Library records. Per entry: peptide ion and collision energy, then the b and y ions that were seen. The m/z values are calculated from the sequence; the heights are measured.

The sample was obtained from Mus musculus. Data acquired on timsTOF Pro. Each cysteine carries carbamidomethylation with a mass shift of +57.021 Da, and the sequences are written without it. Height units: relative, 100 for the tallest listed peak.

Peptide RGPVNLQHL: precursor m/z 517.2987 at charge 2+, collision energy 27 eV
311.183 / 18.91 b3
397.219 / 20.59 y3
410.251 / 3.78 b4
524.294 / 18.07 b5
624.346 / 18.91 y5
637.378 / 25.22 b6
765.437 / 100.00 b7
820.468 / 21.01 y7
877.489 / 23.95 y8
902.495 / 11.35 b8

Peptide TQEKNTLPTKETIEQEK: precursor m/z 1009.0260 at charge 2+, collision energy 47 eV
359.156 / 60.25 b3
404.214 / 83.54 y3
487.251 / 32.89 b4
533.257 / 32.89 y4
601.294 / 100.00 b5
646.341 / 47.95 y5
702.342 / 61.62 b6
747.388 / 53.42 y6
815.426 / 65.77 b7
876.431 / 84.91 y7
1004.526 / 12.33 y8
1013.526 / 86.28 b9

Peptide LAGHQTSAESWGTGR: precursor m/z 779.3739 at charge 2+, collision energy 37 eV
379.209 / 80.96 b4
507.267 / 39.28 b5
663.321 / 64.31 y6
792.363 / 69.04 y7
863.401 / 100.00 y8
950.433 / 13.10 y9
1051.480 / 52.39 y10

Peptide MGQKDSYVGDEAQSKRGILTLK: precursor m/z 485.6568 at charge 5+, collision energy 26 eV
474.329 / 27.91 y4
607.883 / 100.00 y11++
647.282 / 30.22 b6
672.404 / 90.67 y12++
729.917 / 61.62 y13++
758.428 / 70.95 y14++
810.345 / 20.94 b7
1015.662 / 10.47 y9